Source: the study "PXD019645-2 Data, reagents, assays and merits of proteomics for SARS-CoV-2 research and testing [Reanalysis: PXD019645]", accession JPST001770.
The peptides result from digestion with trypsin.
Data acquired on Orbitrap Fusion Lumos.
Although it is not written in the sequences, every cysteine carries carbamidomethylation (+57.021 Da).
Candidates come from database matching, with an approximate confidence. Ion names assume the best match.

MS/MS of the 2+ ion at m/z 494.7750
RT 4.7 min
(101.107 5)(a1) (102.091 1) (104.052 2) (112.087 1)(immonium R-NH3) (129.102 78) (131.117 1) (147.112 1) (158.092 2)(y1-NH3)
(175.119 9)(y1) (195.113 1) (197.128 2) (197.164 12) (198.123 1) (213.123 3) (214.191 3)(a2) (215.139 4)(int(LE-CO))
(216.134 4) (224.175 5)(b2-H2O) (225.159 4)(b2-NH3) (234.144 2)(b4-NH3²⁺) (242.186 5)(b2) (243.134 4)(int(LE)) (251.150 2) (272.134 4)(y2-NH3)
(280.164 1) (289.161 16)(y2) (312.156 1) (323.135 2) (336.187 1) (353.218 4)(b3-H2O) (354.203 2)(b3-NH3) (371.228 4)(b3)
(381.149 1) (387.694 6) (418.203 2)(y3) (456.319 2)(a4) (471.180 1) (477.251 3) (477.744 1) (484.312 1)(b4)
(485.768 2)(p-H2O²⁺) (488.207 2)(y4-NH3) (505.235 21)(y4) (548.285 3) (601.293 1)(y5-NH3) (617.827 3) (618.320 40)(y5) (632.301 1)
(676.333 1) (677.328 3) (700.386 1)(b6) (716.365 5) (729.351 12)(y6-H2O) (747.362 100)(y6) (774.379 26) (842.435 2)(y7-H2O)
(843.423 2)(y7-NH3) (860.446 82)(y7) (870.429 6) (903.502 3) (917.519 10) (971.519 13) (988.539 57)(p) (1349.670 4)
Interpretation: KLELSENR
Chance of being right: 99%
Modified residues: none; Formula: C41H73N13O15; Mass error: +0.5 ppm; Explained intensity: 66%; Bond coverage: 7 of 7; Neutral mass: 987.535 Da; Order not shown by the fragments: none